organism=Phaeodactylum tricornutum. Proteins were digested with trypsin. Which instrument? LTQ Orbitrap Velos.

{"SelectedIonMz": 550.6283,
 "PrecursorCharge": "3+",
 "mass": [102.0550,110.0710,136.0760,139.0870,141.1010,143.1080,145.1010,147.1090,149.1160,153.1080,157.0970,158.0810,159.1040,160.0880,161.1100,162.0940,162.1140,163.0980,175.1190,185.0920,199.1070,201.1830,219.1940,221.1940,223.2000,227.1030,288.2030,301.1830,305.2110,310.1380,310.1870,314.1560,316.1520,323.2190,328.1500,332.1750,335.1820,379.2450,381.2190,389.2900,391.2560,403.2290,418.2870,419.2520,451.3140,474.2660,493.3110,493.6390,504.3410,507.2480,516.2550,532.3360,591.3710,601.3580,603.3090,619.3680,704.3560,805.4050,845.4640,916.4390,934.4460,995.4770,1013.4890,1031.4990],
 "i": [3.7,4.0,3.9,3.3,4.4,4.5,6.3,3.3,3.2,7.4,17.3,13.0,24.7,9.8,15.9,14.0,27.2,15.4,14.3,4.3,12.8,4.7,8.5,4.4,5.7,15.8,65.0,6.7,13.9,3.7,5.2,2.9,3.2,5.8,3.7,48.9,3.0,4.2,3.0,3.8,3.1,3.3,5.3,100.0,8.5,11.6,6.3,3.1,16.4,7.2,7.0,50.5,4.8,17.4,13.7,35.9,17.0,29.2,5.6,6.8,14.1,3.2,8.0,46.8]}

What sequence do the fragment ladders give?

The precursor, m/z 550.6283 with charge state 3+, has neutral mass 1648.863 Da.

Stepping through the y ions from the C-terminus, beginning from water plus a proton (19.018):
y1 175.1190: +156.1012 = R
y2 288.2030: +113.0840 = L/I
y3 403.2290: +115.0260 = D
y4 474.2660: +71.0370 = A
y5 603.3090: +129.0430 = E
y6 704.3560: +101.0470 = T
y7 805.4050: +101.0490 = T
y8 934.4460: +129.0410 = E
y9 1031.4990: +97.0530 = P
From the final y ion to the full peptide (MH+): 618.37 = residues not identified by this step

b series from the N-terminal end, starting value H+ (1.007):
b1 419.2520: +418.2447 = N with the terminal +304.21
b2 532.3360: +113.0840 = L/I
b3 619.3680: +87.0320 = S
b5 845.4640: +226.0960 = possibly E + P

For the matched peptide, [iTRAQ8plex]-NISPETTEADIR, the calculated mass is 1648.857 Da. The ladders do not distinguish L from I.

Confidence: 99%
Peak identities: {"imm(E)": 102.0550, "internal SP-CO": 157.0970, "y1": 175.1190, "internal SP": 185.0920, "internal PE-CO": 199.1070, "internal PE": 227.1030, "y2": 288.2030, "intact tag": 305.2110, "internal PET-H2O": 310.1380, "internal PET": 328.1500, "a1": 391.2560, "y3": 403.2290, "b1": 419.2520, "y4": 474.2660, "a2": 504.3410, "y9-H2O^2": 507.2480, "y9^2": 516.2550, "b2": 532.3360, "a3": 591.3710, "b3-H2O": 601.3580, "y5": 603.3090, "b3": 619.3680, "y6": 704.3560, "y7": 805.4050, "b5": 845.4640, "y8-H2O": 916.4390, "y8": 934.4460, "y9-H2O": 1013.4890, "y9": 1031.4990}